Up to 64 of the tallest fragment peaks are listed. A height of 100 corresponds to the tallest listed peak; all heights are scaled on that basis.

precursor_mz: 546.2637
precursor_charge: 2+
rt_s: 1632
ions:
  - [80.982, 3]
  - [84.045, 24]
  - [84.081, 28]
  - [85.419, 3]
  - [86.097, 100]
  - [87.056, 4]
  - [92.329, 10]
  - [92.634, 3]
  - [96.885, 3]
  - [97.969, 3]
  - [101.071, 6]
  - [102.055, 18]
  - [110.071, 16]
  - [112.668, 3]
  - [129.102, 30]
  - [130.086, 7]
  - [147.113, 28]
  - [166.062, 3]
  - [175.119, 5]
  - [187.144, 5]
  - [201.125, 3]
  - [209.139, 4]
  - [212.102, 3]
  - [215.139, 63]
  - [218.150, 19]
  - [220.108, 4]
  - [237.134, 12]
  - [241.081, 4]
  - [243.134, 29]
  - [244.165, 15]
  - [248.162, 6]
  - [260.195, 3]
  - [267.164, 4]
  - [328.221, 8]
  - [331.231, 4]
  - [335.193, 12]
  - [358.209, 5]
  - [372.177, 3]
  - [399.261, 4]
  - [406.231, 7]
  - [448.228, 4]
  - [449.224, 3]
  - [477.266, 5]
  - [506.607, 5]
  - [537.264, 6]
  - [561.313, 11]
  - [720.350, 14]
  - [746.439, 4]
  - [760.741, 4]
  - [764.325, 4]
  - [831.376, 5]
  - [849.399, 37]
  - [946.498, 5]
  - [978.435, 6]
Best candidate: LEENEAASTK (99%)
PTMs: none; Theoretical neutral mass: 1090.5142 Da; Bonds covered: 8 of 9; Protein: SUMO-activating enzyme subunit 2 (Uba2, Q9Z1F9); Position in protein: 612-621; Species: Mus musculus; Neutral mass: 1090.513 Da; Residues the ladder does not order: N4-E5
Fragment annotation: 86.097 (immonium L/I), 215.139 (a2), 849.399 (y8), 129.102 (y1-H2O), 243.134 (b2), 84.081 (immonium K-NH3), 147.113 (y1), 84.045 (immonium E-H2O), 102.055 (immonium E), 720.350 (y7), 335.193 (y3), 406.231 (y4), 130.086 (y1-NH3), 537.264 (precursor-H2O++), 248.162 (y2), 978.435 (y9), 831.376 (y8-H2O), 477.266 (y5), 87.056 (immonium N), 372.177 (b3)

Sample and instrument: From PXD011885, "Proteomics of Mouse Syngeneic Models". Material from Mus musculus was analysed. Lysis in 100 mM sodium carbonate; 20,000 g pellet as membrane fraction solubilised in RIPA; FASP digestion with trypsin/LysC; nano-LC C18 EASY-Spray column on Q Exactive, label-free (LFQ). The sample: strain: 4T1; tumor type: breast cancer; extract: membrane-enriched fraction. The peptides result from digestion with trypsin. Tandem mass spectra were obtained on Q Exactive by means of HCD fragmentation.